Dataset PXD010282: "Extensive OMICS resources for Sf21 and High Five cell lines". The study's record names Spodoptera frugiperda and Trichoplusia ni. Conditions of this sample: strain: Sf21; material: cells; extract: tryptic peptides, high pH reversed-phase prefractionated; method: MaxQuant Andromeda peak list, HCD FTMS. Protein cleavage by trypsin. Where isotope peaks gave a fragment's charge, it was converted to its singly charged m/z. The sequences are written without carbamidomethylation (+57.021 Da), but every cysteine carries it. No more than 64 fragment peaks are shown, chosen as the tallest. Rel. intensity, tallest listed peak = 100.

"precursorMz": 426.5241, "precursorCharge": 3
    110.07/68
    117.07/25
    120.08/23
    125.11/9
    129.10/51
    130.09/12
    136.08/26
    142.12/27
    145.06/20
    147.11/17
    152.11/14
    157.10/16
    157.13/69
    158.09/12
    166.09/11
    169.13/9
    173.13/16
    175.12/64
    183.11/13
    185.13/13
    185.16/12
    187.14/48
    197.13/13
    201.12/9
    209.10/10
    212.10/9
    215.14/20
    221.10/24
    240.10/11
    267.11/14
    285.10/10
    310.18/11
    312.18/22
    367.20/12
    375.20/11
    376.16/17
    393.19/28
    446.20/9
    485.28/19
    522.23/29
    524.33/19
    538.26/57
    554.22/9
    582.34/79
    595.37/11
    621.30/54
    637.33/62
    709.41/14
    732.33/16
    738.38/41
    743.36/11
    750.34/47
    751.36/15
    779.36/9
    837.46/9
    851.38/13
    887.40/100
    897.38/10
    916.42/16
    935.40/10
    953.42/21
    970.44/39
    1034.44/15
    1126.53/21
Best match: SGVM[+15.9949]HEVEW[+31.9898]R (confidence 90%)
Modified residues: oxidation on M4 and dioxidation on W9; Formula: C53H80N16O19S; Theoretical neutral mass: 1276.5506 Da; Error: -0.1 ppm; Bonds covered: 8 of 9; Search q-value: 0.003; Neutral mass: 1276.550 Da
Interpreted peaks: y6 (887.40); immonium H (110.07); y1 (175.12); y4 (621.30); y5 (750.34); y7-CH4SO (970.44); y3 (522.23); y2 (393.19); a2 (117.07); y9-CH4SO (1126.53); b2 (145.06); y2-NH3 (376.16); y5-H2O (732.33); y7 (1034.44); y1-NH3 (158.09)